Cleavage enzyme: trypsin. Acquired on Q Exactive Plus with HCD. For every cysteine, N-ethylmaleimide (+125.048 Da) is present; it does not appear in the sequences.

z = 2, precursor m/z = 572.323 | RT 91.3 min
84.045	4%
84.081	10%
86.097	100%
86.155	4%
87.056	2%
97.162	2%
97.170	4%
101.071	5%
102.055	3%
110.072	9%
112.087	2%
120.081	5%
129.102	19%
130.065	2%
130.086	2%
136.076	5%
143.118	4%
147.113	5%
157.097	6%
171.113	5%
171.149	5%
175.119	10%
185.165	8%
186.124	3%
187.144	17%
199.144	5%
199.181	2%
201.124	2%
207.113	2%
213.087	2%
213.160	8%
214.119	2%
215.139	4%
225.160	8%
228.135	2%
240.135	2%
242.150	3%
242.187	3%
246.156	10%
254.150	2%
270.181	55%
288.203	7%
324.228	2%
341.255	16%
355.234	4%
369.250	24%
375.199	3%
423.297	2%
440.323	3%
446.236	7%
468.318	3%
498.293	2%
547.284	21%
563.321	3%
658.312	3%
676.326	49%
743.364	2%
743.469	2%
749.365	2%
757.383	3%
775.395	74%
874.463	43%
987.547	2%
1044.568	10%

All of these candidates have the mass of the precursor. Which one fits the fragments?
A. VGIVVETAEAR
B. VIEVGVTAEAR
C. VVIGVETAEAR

Choice A, VGIVVETAEAR. Match counts for b and y ions: 14 for A, 8 for B and 11 for C.

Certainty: confident, 99%
Ion assignments: 84.045 is immonium E-H2O | 86.097 is immonium L/I | 102.055 is immonium E | 112.087 is immonium R-NH3 | 129.102 is a2 | 143.118 is int(GI-CO) | 157.097 is b2 | 171.113 is int(GI) | 171.149 is int(VV-CO) | 175.119 is y1 | 185.165 is int(IV-CO) | 199.144 is int(VV) | 213.160 is int(IV) | 242.187 is a3 | 246.156 is y2 | 270.181 is b3 | 341.255 is a4 | 369.250 is b4 | 375.199 is y3 | 440.323 is a5 | 446.236 is y4 | 468.318 is b5 | 547.284 is y5 | 563.321 is prec-H2O++ | 658.312 is y6-H2O | 676.326 is y6 | 757.383 is y7-H2O | 775.395 is y7 | 874.463 is y8 | 987.547 is y9 | 1044.568 is y10